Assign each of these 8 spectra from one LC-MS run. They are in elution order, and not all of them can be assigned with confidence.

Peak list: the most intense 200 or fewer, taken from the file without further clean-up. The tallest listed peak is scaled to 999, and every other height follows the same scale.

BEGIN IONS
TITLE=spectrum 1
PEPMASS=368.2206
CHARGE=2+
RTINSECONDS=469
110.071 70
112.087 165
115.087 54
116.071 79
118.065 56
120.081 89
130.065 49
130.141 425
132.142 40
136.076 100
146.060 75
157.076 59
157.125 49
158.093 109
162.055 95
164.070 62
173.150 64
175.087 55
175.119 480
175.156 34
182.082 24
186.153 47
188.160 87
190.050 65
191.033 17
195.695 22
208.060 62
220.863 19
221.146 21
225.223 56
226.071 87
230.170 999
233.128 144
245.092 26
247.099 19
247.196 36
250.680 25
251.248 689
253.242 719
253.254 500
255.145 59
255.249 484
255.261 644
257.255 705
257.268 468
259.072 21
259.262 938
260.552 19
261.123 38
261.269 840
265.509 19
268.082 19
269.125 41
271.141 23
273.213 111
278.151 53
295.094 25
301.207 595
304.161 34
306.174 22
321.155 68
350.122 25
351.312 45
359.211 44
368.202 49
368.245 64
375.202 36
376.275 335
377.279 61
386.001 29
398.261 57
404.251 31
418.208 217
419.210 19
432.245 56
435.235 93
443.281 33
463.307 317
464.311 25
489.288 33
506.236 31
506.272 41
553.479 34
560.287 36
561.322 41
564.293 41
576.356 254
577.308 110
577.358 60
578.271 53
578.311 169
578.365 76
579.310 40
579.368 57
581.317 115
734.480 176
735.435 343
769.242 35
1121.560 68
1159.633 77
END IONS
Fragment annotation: -
Top hit: no confident match

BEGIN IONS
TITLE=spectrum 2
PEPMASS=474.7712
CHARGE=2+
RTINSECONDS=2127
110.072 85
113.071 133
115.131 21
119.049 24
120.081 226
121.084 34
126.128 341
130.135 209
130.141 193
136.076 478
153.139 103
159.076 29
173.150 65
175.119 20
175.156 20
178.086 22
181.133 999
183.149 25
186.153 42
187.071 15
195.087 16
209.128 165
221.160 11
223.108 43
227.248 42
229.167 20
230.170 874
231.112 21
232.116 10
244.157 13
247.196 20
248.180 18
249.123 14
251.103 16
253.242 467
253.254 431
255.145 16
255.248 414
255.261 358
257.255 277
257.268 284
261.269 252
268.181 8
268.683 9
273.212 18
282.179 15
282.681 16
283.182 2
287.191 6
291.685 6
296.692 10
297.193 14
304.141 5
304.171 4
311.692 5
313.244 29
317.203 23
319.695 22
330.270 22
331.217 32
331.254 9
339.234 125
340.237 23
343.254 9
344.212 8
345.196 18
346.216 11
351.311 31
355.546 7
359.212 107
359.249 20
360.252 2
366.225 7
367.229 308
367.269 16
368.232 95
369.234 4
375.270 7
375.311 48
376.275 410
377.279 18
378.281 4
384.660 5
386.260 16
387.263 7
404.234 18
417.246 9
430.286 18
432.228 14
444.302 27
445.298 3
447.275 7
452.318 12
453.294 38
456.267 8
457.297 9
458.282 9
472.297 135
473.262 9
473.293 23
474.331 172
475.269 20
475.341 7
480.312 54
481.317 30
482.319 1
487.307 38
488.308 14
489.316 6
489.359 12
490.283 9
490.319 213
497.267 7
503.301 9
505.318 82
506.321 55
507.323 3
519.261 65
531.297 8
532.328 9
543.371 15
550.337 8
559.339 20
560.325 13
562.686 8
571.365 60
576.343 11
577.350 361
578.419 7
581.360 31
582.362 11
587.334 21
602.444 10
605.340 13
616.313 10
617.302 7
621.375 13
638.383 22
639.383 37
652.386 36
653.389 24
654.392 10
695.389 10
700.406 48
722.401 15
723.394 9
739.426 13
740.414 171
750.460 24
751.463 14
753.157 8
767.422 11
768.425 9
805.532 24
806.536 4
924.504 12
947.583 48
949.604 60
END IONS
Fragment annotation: -
Top hit: none found

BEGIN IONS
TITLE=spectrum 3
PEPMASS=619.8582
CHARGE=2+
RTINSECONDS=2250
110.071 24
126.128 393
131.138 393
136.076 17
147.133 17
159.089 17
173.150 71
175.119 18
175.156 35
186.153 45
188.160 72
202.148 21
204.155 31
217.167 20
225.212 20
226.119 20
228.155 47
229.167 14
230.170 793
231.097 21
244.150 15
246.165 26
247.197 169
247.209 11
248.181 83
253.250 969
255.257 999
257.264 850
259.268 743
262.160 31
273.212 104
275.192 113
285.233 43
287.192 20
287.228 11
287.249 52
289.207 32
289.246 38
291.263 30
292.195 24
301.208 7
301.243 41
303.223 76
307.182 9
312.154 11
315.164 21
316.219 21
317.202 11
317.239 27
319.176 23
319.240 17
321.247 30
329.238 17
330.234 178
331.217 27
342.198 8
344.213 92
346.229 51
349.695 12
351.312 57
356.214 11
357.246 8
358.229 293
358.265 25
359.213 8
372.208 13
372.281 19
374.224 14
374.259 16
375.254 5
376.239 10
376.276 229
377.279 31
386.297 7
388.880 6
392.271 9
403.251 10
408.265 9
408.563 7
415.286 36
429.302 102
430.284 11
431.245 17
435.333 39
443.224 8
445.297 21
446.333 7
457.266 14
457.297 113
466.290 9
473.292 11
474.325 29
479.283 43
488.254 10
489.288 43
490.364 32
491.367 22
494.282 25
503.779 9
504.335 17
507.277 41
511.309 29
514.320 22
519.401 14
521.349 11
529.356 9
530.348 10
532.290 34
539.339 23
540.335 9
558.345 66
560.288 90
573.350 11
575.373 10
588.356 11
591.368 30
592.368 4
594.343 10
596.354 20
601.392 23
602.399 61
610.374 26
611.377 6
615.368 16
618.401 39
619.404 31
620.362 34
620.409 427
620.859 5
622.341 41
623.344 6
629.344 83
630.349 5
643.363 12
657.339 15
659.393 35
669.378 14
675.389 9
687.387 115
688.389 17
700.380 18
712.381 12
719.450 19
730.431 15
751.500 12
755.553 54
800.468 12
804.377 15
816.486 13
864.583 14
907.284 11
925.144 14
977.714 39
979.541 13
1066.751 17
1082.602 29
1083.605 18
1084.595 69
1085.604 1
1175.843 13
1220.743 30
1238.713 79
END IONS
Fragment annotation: y1+ 376.276 | y2+ 539.339 | y3+ 610.374 | b1+ 287.192 | b2+ 344.213 | b3+ 457.297 | b4+ 514.320 | b5+ 629.344 | b6+ 700.380 | y1-H2O+ 358.265 | y3-H2O+ 592.368 | a2+ 316.219 | a3+ 429.302 | precursor+ 1238.713 | imm(Y) 136.076 | whole tag 230.170 | reporter ion 126.128 | reporter ion 131.138 | y1+ 13C 377.279 | y3+ 13C 611.377 | b5+ 13C 630.349
Top hit: (tmt)-GGLGDAYK(tmt) (high)
Mass error: -4.3 ppm | Bonds covered: 7 of 7

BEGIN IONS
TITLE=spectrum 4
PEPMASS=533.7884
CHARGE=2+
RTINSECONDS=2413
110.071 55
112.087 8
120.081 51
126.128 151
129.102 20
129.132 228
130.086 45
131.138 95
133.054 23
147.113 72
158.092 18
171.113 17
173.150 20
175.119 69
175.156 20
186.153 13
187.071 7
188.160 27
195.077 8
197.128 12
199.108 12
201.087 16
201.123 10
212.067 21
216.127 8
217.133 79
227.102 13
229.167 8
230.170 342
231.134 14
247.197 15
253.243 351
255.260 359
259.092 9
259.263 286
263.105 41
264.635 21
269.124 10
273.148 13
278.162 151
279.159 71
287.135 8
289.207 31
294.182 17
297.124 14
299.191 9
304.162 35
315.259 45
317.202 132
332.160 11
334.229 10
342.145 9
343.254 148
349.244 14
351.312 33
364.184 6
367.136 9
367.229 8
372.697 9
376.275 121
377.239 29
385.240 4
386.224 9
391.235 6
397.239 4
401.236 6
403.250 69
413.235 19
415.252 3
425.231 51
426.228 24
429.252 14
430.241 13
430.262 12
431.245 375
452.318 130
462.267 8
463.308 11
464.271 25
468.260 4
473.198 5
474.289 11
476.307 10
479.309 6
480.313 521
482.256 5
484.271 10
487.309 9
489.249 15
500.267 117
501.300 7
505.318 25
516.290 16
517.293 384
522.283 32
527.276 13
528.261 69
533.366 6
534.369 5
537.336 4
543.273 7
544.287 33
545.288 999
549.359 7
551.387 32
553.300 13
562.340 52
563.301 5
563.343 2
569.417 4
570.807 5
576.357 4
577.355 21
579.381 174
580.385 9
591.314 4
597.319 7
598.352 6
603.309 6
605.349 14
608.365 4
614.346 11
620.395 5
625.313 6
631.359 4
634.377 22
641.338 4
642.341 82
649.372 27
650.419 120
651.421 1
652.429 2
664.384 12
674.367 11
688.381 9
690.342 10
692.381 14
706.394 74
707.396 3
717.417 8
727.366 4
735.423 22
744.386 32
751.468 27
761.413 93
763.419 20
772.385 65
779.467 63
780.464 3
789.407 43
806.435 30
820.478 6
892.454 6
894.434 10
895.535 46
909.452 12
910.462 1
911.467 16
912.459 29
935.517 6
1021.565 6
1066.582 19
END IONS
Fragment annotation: y1+ 175.119 | y2+ 304.162 | y5+ 603.309 | y6+ 690.342 | b1+ 377.239 | b2+ 464.271 | b3+ 577.355 | b4+ 634.377 | b5+ 763.419 | b6+ 892.454 | y1-NH3+ 158.092 | y2-NH3+ 287.135 | y4-NH3+ 473.198 | a1+ 349.244 | a3+ 549.359 | a5+ 735.423 | imm(R-NH3) 112.087 | imm(F) 120.081 | whole tag 230.170 | reporter ion 126.128 | reporter ion 129.132 | reporter ion 131.138
Top hit: (tmt)-FSLGEER (moderate)
Another precursor seems to contribute: (tmt)-LHVAEIGSGEK(tmt), charge 3, m/z 533.32; its peaks: y1+ 376.275 | b2+ 480.313 | y2+ 505.318 | y3+ 562.340 | b3+ 579.381 | y4+ 649.372 | b4+ 650.419 | y5+ 706.394 | b5+ 779.467

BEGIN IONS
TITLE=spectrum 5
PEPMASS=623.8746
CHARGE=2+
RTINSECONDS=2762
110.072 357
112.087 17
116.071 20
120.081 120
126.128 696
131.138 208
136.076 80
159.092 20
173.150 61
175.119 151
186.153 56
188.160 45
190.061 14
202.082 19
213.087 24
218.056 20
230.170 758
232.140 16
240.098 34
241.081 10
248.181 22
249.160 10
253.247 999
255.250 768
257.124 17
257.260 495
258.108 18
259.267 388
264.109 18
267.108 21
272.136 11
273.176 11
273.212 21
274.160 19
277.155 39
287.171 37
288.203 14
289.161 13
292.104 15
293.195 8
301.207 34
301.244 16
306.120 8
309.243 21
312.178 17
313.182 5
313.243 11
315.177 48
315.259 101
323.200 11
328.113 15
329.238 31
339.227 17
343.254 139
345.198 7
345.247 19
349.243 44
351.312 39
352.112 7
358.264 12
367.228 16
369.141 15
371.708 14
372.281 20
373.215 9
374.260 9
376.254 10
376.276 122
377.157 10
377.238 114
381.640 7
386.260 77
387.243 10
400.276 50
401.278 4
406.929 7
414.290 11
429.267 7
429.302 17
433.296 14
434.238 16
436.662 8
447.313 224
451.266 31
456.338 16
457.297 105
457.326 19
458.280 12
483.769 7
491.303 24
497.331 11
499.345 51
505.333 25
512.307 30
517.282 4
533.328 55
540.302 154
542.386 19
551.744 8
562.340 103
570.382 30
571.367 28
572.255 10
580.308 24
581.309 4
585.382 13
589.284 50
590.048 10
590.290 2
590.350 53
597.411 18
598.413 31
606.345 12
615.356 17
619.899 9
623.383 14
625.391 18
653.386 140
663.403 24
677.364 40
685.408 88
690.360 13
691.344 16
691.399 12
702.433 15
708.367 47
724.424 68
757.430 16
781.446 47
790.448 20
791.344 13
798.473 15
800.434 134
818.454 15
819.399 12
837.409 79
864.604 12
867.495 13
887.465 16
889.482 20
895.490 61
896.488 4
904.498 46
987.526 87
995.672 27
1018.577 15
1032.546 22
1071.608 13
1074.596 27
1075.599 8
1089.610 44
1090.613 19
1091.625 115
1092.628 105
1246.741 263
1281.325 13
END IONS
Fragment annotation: y1+ 376.276 | y2+ 447.313 | y3+ 562.340 | y4+ 677.364 | y5+ 790.448 | y6+ 904.498 | b1+ 343.254 | b2+ 457.297 | b3+ 570.382 | b4+ 685.408 | b5+ 800.434 | y1-H2O+ 358.264 | y6-NH3+ 887.465 | a1+ 315.259 | a2+ 429.302 | a3+ 542.386 | precursor-NH3++ 615.356 | precursor+ 1246.741 | whole tag 230.170 | reporter ion 126.128 | reporter ion 131.138
Top hit: (tmt)-LNLDDAK(tmt) (high)
Mass error: +1.0 ppm | Bonds covered: 6 of 6 | Protein match: Transmembrane 9 superfamily member (KIW84_015863, A0A9D5BRF1)

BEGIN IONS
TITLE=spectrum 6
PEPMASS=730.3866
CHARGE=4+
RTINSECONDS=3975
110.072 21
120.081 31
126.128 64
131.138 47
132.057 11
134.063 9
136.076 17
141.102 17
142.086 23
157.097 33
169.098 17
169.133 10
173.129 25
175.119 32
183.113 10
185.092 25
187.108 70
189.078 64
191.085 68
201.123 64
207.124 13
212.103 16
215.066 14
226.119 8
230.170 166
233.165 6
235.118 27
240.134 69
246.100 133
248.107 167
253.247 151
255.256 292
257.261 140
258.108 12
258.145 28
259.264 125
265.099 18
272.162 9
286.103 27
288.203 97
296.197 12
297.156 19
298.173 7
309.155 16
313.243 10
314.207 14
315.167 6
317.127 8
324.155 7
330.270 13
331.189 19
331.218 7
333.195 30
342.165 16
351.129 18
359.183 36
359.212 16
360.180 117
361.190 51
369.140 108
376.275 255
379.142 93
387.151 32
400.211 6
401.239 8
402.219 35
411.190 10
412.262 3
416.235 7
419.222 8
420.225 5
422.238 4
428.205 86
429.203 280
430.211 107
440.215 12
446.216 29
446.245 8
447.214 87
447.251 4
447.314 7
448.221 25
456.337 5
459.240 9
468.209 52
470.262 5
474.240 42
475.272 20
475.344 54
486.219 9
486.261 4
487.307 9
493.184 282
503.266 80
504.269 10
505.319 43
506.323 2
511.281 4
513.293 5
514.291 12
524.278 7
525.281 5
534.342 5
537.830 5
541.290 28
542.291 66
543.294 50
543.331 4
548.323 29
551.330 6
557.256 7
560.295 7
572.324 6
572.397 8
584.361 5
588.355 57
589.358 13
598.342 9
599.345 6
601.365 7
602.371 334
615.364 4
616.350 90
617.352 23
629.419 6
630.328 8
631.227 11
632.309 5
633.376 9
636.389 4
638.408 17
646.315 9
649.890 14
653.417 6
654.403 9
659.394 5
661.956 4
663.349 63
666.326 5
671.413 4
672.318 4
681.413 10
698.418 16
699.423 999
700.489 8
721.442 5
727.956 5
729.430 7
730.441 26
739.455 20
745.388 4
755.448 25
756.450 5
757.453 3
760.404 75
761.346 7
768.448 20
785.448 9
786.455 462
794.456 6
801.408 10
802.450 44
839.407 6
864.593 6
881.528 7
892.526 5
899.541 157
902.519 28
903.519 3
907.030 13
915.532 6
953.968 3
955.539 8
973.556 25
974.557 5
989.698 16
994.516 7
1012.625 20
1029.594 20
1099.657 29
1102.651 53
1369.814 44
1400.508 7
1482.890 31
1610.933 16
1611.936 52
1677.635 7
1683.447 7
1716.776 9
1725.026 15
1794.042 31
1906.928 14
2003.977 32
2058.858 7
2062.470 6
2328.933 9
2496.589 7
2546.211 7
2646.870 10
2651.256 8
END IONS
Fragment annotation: -
Top hit: none found

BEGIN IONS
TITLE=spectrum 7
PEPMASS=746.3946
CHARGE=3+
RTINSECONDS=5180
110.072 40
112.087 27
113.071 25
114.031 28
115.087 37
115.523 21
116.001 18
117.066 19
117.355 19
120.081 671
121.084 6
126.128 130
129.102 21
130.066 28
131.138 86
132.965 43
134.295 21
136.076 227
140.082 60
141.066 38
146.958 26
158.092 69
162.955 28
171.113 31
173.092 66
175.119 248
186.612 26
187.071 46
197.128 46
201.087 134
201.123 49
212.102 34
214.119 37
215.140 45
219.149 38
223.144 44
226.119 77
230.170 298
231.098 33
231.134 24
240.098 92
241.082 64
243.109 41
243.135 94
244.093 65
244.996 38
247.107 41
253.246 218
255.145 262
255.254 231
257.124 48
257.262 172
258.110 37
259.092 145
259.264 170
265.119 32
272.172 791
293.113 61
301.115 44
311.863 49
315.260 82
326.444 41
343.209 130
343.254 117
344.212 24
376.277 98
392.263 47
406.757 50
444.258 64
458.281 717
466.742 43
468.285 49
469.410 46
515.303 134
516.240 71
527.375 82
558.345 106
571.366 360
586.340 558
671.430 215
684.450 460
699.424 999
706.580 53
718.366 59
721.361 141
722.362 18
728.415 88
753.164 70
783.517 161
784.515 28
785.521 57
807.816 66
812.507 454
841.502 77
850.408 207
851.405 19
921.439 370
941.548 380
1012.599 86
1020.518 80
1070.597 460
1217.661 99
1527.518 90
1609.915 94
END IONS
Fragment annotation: -
Top hit: no reliable match

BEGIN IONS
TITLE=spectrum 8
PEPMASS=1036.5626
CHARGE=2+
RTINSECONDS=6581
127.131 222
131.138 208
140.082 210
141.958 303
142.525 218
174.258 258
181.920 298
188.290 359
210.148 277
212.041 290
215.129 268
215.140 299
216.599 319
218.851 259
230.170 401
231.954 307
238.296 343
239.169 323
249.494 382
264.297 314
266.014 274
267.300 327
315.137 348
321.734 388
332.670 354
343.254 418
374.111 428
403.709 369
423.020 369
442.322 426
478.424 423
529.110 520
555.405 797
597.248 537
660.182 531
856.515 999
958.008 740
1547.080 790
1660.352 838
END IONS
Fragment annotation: -
Top hit: not identified

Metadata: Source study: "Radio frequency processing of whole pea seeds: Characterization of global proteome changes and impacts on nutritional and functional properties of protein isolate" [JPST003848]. organism=Lathyrus oleraceus subsp. oleraceus. Recorded for this sample: material: seed protein isolate. Digestion enzyme: trypsin. The mass spectrometer used for acquisition was Q Exactive.